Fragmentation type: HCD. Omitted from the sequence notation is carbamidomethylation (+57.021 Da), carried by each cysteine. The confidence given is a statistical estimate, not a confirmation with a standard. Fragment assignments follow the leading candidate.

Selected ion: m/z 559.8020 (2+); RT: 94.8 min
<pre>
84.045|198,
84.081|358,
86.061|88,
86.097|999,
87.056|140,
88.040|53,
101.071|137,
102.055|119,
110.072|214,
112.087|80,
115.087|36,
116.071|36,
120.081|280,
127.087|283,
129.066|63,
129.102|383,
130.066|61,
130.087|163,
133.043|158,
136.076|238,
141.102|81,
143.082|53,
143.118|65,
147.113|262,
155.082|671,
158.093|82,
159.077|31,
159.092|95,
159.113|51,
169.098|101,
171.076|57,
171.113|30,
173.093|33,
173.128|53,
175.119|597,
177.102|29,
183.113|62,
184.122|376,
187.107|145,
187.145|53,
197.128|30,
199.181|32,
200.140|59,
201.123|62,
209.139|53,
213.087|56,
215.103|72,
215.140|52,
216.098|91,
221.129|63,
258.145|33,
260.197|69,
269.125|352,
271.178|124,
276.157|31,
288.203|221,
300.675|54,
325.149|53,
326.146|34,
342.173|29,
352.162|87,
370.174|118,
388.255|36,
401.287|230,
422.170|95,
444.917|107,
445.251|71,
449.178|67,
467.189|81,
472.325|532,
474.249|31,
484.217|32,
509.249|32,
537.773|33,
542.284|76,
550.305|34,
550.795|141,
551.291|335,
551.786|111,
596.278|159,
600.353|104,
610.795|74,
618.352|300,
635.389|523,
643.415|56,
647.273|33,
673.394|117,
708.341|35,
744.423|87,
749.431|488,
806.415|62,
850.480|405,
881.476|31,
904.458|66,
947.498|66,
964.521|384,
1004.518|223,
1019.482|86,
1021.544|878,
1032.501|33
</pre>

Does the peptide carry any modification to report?
Nope.

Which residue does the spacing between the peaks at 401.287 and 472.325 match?
Measured gap 71.038 versus residue mass 71.037: a match to alanine (A).

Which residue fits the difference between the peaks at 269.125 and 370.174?
With a residue mass of 101.048, threonine (T) matches the gap of 101.049.

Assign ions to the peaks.
y1: 175.119
y2: 288.203
y3: 401.287
y4: 472.325
y5: 635.389
y6: 749.431
y7: 850.480
y8: 964.521
y9: 1021.544
b2: 155.082
b3: 269.125
b4: 370.174
b5: 484.217
b6: 647.273
y1-NH3: 158.093
y2-NH3: 271.178
y8-NH3: 947.498
y8-NH3²⁺: 474.249
y9-NH3: 1004.518
b4-H2O: 352.162
b5-NH3: 467.189
a2: 127.087
precursor-H2O²⁺: 550.795
precursor-NH3²⁺: 551.291
int(NT): 216.098
imm. L/I: 86.097
imm. N: 87.056
imm. R-NH3: 112.087
imm. Y: 136.076

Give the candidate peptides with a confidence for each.
PGNTNYAILR, 0.99

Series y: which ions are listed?
y1, y2, y3, y4, y5, y6, y7, y8 and y9.

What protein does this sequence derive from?
Collagen alpha-1(XII) chain (COL12A1, Q99715), residues 1892 to 1901.